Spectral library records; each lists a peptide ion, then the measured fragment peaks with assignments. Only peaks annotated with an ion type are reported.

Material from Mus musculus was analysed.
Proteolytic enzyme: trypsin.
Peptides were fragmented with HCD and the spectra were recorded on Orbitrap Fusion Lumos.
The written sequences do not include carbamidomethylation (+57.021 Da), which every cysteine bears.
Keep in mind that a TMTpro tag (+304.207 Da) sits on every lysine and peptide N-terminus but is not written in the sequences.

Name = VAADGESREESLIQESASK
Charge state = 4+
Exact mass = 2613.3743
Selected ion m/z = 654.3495
(101.071, 60) <Imm-Q>
(159.076, 31) <int. SA>
(230.113, 24) <int. QE-CO>
(240.097, 25) <int. QE-H2O>
(242.150, 53) <int. IQ>
(258.109, 74) <int. QE>
(269.680, 38) <y2²⁺>
(305.215, 59) <whole tag>
(404.283, 63) <b1>
(451.320, 288) <y1>
(468.260, 44) <y6-H2O²⁺>
(475.320, 25) <b2>
(538.353, 559) <y2>
(609.390, 190) <y3>
(661.387, 66) <b4>
(674.837, 68) <b10²⁺>
(678.411, 23) <y4-H2O>
(696.422, 133) <y4>
(709.347, 143) <b11-H2O²⁺>
(718.354, 430) <b11²⁺>
(765.891, 109) <b12-H2O²⁺>
(774.896, 999) <b12²⁺>
(807.457, 34) <y5-H2O>
(825.467, 76) <y5>
(831.438, 575) <b13²⁺>
(847.446, 38) <b6>
(895.467, 185) <b14²⁺>
(959.990, 25) <b15²⁺>
(960.488, 36) <b15²⁺ M+1>
(994.502, 34) <b16-H2O²⁺>
(1548.791, 26) <b12>
$$$$
Assignment confidence: near certain

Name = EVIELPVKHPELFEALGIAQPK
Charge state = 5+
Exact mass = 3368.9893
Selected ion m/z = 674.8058
(101.071, 53) <Imm-Q>
(143.118, 44) <int. LG-CO>
(171.113, 31) <int. LG>
(200.103, 66) <int. AQ>
(274.690, 279) <y2²⁺>
(305.215, 350) <whole tag>
(340.187, 32) <int. ELP>
(434.257, 49) <b1>
(451.320, 377) <y1>
(533.326, 56) <b2>
(548.373, 999) <y2>
(552.013, 35) <b9³⁺>
(552.345, 50) <b9³⁺ M+1>
(627.377, 115) <b11³⁺>
(627.711, 152) <b11³⁺ M+1>
(659.405, 120) <y3-NH3>
(665.072, 74) <b12³⁺>
(665.406, 173) <b12³⁺ M+1>
(714.094, 110) <b13³⁺>
(714.429, 171) <b13³⁺ M+1>
(757.109, 349) <b14³⁺>
(757.443, 673) <b4-H2O>
(758.984, 122) <b8²⁺>
(759.486, 134) <b8²⁺ M+1>
(775.453, 163) <b4>
(780.788, 343) <b15³⁺>
(781.122, 754) <b15³⁺ M+1>
(818.483, 63) <b16³⁺>
(818.817, 158) <b16³⁺ M+1>
(827.514, 195) <b9²⁺>
(837.489, 181) <b17³⁺>
(837.824, 450) <b17³⁺ M+1>
(888.538, 84) <b5>
$$$$
Assignment confidence: near certain

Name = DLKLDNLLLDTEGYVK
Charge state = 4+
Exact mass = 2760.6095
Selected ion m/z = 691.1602
(102.055, 69) <Imm-E>
(136.076, 423) <Imm-Y>
(231.099, 52) <int. TE>
(305.214, 104) <whole tag>
(420.240, 102) <b1>
(451.320, 999) <y1>
(483.318, 215) <b3²⁺>
(539.861, 226) <b4²⁺>
(550.390, 586) <y2>
(597.373, 250) <b5²⁺>
(654.398, 637) <b6²⁺>
(710.938, 956) <b7²⁺>
(713.451, 153) <y3>
(767.485, 634) <b8²⁺>
(770.474, 391) <y4>
(824.021, 150) <b9²⁺>
(881.537, 192) <b10²⁺>
(882.037, 249) <b10²⁺ M+1>
(899.514, 82) <y5>
$$$$
Assignment confidence: near certain